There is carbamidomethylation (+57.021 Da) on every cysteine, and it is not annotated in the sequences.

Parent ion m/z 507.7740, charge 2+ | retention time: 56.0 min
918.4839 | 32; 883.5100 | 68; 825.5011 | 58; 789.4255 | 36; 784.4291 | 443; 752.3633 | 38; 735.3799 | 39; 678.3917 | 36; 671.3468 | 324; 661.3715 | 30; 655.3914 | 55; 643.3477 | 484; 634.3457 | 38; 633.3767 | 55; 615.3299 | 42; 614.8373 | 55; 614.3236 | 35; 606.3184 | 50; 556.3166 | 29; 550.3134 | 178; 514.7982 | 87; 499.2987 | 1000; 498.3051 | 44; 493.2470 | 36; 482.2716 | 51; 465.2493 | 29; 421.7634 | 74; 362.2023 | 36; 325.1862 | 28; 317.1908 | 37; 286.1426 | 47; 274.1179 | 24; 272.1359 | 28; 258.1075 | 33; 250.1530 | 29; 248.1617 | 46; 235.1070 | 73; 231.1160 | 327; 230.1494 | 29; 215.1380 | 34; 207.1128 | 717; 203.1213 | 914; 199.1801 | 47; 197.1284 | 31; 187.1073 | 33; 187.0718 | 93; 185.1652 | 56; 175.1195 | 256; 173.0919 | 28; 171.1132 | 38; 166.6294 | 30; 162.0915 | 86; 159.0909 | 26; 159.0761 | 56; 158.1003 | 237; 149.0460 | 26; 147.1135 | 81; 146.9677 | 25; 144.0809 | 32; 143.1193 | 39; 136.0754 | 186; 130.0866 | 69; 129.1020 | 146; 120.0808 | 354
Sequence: MVIGDPLNR
Match confidence: 0.99
Modified residues: none
Chemical formula: C43H75N13O13S
Bond coverage: 5 of 8
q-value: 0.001
Order taken from the database: M1-V2, P6-N8
Interpreted peaks:
* 499.30 = y4
* 203.12 = a2
* 784.43 = y7
* 231.12 = b2
* 671.35 = y6
* 175.12 = y1
* 482.27 = y4-NH3
* 143.12 = internal-IG-CO
* 171.11 = internal-IG
* 614.32 = y5
* 250.15 = y4^2+
* 272.14 = y2-NH3
* 325.19 = internal-PLN

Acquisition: Digestion protease: trypsin. Acquired on Q Exactive HF.